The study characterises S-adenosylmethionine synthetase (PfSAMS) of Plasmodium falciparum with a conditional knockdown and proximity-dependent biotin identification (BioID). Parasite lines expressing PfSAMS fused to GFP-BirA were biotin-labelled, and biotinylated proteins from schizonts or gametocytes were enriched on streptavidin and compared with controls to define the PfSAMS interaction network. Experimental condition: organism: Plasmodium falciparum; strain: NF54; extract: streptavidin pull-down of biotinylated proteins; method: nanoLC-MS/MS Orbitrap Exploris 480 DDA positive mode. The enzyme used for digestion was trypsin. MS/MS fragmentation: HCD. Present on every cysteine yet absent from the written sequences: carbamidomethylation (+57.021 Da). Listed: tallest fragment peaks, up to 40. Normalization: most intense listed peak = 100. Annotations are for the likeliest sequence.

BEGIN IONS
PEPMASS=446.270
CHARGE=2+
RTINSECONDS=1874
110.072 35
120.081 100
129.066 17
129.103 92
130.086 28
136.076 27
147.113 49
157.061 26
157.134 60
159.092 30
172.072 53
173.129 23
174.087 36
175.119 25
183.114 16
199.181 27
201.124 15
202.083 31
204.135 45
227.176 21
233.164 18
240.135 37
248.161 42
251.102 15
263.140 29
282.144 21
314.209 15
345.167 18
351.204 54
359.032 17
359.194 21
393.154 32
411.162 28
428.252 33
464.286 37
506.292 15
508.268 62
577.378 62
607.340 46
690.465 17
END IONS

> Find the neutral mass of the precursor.
The expression (m/z − 1.00728) × 2 evaluates to 890.525 Da.

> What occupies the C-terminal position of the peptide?
Lysine, K.

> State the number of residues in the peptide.
8 residues long.

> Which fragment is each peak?
ion	m/z
immonium F	120.081
y1-18	129.103
y5	577.378
y3	351.204
y1	147.113
y2	204.135
y4	464.286
a2	174.087
b4	428.252
b2	202.083
y1-17	130.086
internal-SII	314.209

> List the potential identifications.
NSIILFGK
Confidence in the match: confident, 99%

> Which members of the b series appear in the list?
b2 and b4.